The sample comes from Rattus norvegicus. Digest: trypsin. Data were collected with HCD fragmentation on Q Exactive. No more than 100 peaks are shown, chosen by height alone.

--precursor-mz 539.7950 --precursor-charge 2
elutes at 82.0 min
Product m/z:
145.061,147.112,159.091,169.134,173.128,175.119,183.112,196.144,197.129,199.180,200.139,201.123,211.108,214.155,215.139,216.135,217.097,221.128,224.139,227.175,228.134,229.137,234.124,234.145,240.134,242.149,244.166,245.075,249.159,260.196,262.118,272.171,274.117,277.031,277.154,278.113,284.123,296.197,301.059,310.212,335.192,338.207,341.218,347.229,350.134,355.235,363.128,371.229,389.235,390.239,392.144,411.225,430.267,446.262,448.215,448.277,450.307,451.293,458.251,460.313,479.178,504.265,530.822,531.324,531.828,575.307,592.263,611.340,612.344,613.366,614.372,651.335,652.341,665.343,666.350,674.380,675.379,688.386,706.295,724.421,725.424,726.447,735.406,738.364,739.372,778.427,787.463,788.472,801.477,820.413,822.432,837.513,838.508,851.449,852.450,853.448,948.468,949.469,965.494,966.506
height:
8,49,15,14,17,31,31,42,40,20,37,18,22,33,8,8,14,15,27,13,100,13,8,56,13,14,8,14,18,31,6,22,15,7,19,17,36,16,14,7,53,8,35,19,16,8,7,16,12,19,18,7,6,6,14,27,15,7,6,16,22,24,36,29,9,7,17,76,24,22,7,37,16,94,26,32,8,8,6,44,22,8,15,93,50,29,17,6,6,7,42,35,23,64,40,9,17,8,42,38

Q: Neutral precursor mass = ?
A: 1077.575 Da; that is (m/z − 1.00728) times 2.

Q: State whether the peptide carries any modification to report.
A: Modifications to report: none.

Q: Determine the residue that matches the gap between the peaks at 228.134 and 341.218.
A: Observed difference: 113.084. Matching residue: leucine or isoleucine (L/I). Residue mass: 113.084.

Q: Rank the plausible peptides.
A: INISFDELK - 99%

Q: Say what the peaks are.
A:
- y1, 147.112
- a2, 200.139
- b2-17, 211.108
- b2, 228.134
- b2 13C, 229.137
- y2, 260.196
- b3, 341.218
- SFD internal, 350.134
- y3-18, 371.229
- y3, 389.235
- FDE internal, 392.144
- b4-17, 411.225
- SFDE internal, 479.178
- y4, 504.265
- y5, 651.335
- y5 13C, 652.341
- y6, 738.364
- y6 13C, 739.372
- y7, 851.449
- y7 13C, 852.450
- y7 13C2, 853.448
- y8-17, 948.468
- y8-17 13C, 949.469
- y8, 965.494
Probable second peptide in the scan: QLLLYLTSK (2+), giving y2 234.145, b2 242.149, y3 335.192, b3 355.235, y4 448.277, y5 611.340, y6 724.421